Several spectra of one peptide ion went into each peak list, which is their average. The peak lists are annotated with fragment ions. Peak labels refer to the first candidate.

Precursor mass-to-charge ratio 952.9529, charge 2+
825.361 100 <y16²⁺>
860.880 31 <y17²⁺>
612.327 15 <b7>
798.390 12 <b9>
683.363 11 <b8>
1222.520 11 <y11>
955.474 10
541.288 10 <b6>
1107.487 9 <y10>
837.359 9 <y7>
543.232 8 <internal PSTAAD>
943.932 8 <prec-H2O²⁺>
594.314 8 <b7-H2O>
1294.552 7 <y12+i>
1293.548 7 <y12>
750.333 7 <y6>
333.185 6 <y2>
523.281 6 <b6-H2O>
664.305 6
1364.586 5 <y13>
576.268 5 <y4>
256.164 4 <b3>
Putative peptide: ALAPSTAADGVNSSSQDWK
Confidence: 0.99
Mods: none
Theoretical neutral mass: 1903.8912 Da
Matched intensity: 95%
Stretches of unproven order: A1-L2, P4-T6, G10-N12, Q16-D17, W18-K19

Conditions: Taxonomy: Zea mays. Method used for fragmentation: CID.